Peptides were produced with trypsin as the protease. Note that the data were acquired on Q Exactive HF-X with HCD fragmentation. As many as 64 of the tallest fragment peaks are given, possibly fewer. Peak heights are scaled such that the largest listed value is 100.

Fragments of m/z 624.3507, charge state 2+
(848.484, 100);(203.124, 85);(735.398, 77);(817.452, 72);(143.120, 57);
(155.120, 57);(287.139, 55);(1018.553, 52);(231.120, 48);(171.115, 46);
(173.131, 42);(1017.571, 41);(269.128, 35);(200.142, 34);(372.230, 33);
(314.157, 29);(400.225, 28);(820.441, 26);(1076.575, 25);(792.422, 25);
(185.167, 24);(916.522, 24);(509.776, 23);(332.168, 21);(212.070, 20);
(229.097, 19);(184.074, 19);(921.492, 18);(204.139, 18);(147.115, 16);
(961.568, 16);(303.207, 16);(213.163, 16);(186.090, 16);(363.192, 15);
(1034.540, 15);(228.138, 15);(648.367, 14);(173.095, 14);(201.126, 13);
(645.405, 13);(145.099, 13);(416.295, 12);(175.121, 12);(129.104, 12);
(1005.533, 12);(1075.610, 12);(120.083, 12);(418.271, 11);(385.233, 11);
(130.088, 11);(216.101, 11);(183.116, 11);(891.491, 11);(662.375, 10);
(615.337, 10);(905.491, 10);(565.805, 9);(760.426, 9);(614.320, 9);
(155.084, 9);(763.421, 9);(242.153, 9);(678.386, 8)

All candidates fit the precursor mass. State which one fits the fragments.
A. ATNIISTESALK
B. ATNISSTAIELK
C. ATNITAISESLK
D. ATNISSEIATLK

Choose A, ATNIISTESALK.

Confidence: 0.90
Peak labels:
147.115,y1
418.271,y4
648.367,y6
735.398,y7
848.484,y8
961.568,y9
1075.610,y10
173.095,b2
287.139,b3
400.225,b4
129.104,y1-H2O
130.088,y1-NH3
155.084,b2-H2O
269.128,b3-H2O
145.099,a2
372.230,a4
Looks chimeric with: AVANVNTTISEK (2+), giving b2 171.115, b3 242.153, y3 363.192, y7 792.422, y8 891.491, y9 1005.533, y10 1076.575